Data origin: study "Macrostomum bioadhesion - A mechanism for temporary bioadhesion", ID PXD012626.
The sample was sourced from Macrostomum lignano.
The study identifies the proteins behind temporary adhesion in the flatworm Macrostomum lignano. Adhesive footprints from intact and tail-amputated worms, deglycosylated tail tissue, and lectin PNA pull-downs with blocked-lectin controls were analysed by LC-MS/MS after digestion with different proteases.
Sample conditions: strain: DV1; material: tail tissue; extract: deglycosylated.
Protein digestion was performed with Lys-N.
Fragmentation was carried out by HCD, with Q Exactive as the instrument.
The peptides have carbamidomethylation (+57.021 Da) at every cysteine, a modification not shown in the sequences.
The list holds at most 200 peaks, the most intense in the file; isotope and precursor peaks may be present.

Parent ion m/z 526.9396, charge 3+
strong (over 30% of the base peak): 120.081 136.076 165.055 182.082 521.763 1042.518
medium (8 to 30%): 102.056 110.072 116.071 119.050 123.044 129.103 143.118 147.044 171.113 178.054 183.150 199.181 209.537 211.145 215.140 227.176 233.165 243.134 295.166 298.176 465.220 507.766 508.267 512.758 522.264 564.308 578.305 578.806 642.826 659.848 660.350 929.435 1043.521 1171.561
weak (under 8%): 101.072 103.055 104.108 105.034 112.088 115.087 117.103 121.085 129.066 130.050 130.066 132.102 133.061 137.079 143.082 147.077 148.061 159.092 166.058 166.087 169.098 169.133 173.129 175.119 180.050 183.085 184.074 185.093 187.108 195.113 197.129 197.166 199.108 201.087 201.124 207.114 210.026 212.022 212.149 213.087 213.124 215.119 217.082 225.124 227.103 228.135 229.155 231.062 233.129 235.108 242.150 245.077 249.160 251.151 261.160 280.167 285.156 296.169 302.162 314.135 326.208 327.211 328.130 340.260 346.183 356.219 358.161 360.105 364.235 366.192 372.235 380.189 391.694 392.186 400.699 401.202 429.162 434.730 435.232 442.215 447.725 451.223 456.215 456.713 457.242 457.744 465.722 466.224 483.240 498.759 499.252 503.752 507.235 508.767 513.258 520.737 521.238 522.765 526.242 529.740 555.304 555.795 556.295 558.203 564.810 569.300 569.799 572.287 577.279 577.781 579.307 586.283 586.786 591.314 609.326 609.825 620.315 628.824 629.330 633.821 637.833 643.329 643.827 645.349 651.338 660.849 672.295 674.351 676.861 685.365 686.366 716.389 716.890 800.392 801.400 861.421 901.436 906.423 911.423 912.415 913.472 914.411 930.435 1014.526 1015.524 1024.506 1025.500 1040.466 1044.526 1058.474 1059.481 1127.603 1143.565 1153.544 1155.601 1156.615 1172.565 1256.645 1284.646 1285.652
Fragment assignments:
- y1, 182.082
- y2, 295.166
- b3, 372.235
- b6, 685.365
- b7, 800.392
- b7++, 400.699
- b8, 929.435
- b8++, 465.220
- b9, 1042.518
- b9++, 521.763
- b10, 1155.601
- b10++, 578.305
- b11, 1284.646
- b11++, 642.826
- b2-NH3, 199.108
- b7-H2O++, 391.694
- b7-NH3++, 392.186
- b8-H2O, 911.423
- b8-NH3, 912.415
- b8-H2O++, 456.215
- b9-H2O, 1024.506
- b9-H2O++, 512.758
- b10-H2O++, 569.300
- b11-H2O++, 633.821
- a8, 901.436
- a9, 1014.526
- a10, 1127.603
- a11, 1256.645
- int LL-CO, 199.181
- int EL-CO, 215.140
- int TD, 217.082
- int EL-H2O, 225.124
- int LL, 227.176
- int DD, 231.062
- int EL, 243.134
- int DE, 245.077
- int PTD, 314.135
- int ELL, 356.219
- int DEL, 358.161
- int DDE, 360.105
- int PTDD, 429.162
- int PTDDE, 558.203
- immonium E, 102.056
- immonium R-NH3, 112.088
- immonium Y, 136.076
- immonium Y M+1, 137.079
- y1 M+1, 183.085
- y2 M+1, 296.169
- b7++ M+1, 401.202
- b8-H2O++ M+1, 456.713
- b8++ M+1, 465.722
- b8++ M+2, 466.224
- b9-H2O++ M+1, 513.258
- b9++ M+1, 522.264
- b9++ M+2, 522.765
- b10-H2O++ M+1, 569.799
- b10++ M+1, 578.806
- b10++ M+2, 579.307
- b11++ M+1, 643.329
- b11++ M+2, 643.827
- b6 M+1, 686.366
- b7 M+1, 801.400
- b8 M+1, 930.435
- a9 M+1, 1015.524
- b9-H2O M+1, 1025.500
- b9 M+1, 1043.521
- b9 M+2, 1044.526
- b11 M+1, 1285.652
Best candidate: KSRPTDDELLELY (confident, 99%)
Modifications: none
Calculated monoisotopic mass: 1577.7937 Da
Explained intensity: 49%
Cleavages seen: 8 of 12
Protein's organism: Macrostomum lignano
Order taken from the database: K1-R3, P4-D6